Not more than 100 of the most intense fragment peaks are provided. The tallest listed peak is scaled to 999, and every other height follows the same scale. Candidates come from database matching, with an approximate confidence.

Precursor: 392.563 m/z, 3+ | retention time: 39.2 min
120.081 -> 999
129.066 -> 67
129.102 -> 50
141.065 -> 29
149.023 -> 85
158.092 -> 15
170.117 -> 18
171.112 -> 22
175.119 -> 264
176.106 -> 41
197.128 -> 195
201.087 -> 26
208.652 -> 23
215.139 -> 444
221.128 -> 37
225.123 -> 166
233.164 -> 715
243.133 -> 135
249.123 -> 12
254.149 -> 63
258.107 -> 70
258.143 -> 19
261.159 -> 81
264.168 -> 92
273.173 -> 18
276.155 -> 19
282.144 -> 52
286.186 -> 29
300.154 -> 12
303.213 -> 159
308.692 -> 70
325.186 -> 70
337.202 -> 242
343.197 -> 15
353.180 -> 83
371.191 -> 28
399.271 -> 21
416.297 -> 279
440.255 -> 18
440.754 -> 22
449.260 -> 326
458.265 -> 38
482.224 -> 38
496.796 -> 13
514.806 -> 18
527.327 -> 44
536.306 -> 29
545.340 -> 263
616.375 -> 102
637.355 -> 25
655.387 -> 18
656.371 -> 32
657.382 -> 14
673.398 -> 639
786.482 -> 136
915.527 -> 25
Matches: {"FIELGAEIKR": 0.99}
Mods: none; Calculated monoisotopic mass: 1174.6710 Da; Matched intensity: 86%; Bonds covered: 9 of 9
Annotated peaks: 120.081 -> imm F, 233.164 -> a2, 673.398 -> y6, 215.139 -> int. IE-CO, 449.260 -> y8-H2O++, 416.297 -> y3, 175.119 -> y1, 545.340 -> y4, 337.202 -> y6++, 225.123 -> int. IE-H2O, 303.213 -> y2, 786.482 -> y7, 243.133 -> int. IE, 616.375 -> y5, 264.168 -> y4-H2O++, 261.159 -> b2, 308.692 -> y5++, 258.107 -> int. GAE, 129.066 -> int. GA, 282.144 -> int. ELG-H2O, 527.327 -> y4-H2O, 458.265 -> y8++, 656.371 -> y6-NH3, 286.186 -> y2-NH3, 371.191 -> int. ELGA, 201.087 -> int. AE, 915.527 -> y8, 208.652 -> y3++, 171.112 -> int. LG, 399.271 -> y3-NH3, 514.806 -> y9++, 273.173 -> y4++, 655.387 -> y6-H2O, 158.092 -> y1-NH3, 300.154 -> int. ELG

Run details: Species: Homo sapiens. Protein cleavage by trypsin. Method used for fragmentation: HCD.